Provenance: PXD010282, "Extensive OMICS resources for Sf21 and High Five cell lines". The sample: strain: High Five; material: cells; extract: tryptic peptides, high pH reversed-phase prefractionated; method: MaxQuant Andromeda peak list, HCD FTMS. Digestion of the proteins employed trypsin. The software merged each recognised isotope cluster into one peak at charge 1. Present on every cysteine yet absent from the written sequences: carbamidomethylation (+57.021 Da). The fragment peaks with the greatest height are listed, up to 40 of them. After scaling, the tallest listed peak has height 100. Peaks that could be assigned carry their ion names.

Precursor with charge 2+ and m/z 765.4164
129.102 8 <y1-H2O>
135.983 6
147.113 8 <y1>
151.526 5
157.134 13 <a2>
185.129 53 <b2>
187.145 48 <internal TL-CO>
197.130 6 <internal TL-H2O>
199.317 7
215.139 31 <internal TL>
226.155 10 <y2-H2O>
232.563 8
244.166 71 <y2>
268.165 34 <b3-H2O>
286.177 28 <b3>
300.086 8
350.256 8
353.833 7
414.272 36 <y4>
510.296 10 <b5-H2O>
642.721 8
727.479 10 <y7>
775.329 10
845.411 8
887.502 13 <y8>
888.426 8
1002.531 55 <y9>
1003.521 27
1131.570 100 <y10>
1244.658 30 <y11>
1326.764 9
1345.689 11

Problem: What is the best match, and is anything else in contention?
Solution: LATLEDCSLLGLPK (0.99)

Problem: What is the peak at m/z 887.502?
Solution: m/z 887.502 corresponds to y8, i.e. the last 8 residues (CSLLGLPK), charge 1+.

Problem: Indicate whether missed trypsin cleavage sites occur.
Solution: It has none.